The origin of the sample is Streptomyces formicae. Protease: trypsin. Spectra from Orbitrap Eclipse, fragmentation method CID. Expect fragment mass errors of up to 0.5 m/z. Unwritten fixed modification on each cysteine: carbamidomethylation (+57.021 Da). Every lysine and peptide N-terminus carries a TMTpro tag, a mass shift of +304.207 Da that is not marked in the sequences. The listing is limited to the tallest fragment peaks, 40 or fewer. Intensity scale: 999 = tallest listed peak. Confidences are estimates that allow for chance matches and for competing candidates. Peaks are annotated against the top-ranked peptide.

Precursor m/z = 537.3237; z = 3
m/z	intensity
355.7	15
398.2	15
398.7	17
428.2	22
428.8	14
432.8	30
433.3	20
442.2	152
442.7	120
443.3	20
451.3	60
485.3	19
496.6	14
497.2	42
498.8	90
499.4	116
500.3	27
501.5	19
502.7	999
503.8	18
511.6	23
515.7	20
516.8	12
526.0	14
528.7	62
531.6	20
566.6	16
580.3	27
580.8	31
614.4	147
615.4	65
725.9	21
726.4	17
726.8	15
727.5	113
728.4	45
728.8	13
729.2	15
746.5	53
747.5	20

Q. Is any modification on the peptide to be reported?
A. No.

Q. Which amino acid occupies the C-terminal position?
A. Lysine (K).

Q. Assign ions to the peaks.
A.
y1: 451.3
y2: 614.4
y3: 727.5
y4^2+: 432.8
b4: 746.5
b5^2+: 442.2
b6^2+: 498.8
b7^2+: 580.3
y2 isotope: 615.4
y3 isotope: 728.4
b4 isotope: 747.5

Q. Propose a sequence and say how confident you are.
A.
* LQAEHLYK (99%)

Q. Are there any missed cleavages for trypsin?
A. None present.

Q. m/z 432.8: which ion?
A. At m/z 432.8 the ion is y4^2+, which denotes the last 4 residues (HLYK), charge 2+.

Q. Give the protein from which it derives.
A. L-proline glycine betaine ABC transport system permease protein ProV (KY5_1421c, A0A291Q410), residues 4 to 11.

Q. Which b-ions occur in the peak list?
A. b4, b5, b6 and b7.